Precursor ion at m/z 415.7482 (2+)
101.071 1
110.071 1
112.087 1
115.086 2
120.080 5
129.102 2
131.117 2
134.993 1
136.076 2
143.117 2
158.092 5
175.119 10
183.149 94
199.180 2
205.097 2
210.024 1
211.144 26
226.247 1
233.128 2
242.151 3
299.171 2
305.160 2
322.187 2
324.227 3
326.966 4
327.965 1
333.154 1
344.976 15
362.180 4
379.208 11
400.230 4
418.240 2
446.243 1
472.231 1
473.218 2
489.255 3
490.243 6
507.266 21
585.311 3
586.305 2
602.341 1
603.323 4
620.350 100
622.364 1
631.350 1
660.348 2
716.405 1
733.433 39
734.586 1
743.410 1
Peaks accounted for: {"175.12": "y1 +R", "322.19": "y2 +F", "379.21": "y3 +G", "507.27": "y4 +Q", "620.35": "y5 +L", "733.43": "y6 +I", "211.14": "b2 +PI", "324.23": "b3 +L", "158.09": "y1-NH3", "305.16": "y2-NH3", "362.18": "y3-NH3", "489.26": "y4-H2O", "490.24": "y4-NH3", "603.32": "y5-NH3", "716.41": "y6-NH3", "183.15": "a2", "205.10": "internal-GF", "242.15": "internal-LQ", "299.17": "internal-LQG", "333.15": "internal-QGF", "101.07": "Imm-Q", "112.09": "Imm-R-NH3", "120.08": "Imm-F"}
Rank 1: PILQGFR
Confidence in the match: 99%
PTMs: none
Formula: C39H63N11O9
Calculated monoisotopic mass: 829.4810 Da
Precursor mass error: +1.0 ppm
Bond coverage: 6 of 6
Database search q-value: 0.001
Neutral mass: 829.482 Da

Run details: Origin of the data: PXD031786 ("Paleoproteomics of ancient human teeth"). Sample source (organism): Homo sapiens. Metaproteomes of ancient human teeth from historic sites were characterised by shotgun proteomics to identify human and microbial proteins and their origins. Several teeth were each analysed as multiple sub-samples, using an iterative database search strategy. Sample details: material: ancient tooth. Digestion was done with trypsin. Acquired on Orbitrap Exploris 480.